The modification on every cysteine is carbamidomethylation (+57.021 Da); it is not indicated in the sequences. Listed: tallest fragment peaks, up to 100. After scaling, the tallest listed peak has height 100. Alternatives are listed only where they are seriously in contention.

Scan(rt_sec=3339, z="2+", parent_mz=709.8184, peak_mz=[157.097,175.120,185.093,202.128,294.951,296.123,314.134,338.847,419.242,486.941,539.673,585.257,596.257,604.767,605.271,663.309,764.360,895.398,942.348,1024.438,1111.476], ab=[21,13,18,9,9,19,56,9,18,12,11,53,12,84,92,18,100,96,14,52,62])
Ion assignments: [(175.120, "y(1)"), (419.242, "y(3)"), (663.309, "y(5)"), (764.360, "y(6)"), (895.398, "y(7)"), (1024.438, "y(8)"), (1111.476, "y(9)"), (604.767, "y(10)²⁺"), (596.257, "y(10)-NH3²⁺"), (157.097, "internal PS-CO"), (185.093, "internal PS"), (296.123, "internal PSE-H2O"), (314.134, "internal PSE"), (605.271, "y(10)²⁺+i")]
Possible sequences: {"(pyro)-QVPSEMTEDIMR": "99%"}
Mods: cyclisation to pyroglutamate on the N-terminus | Formula: C58H95N15O22S2 | Mass error: +0.3 ppm | Organism: Homo sapiens | Observed mass: 1417.622 Da | Residues the ladder does not order: Q1-V2, E8-D9, I10-M11

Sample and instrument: The origin of the sample is Homo sapiens. Dissociation method: HCD.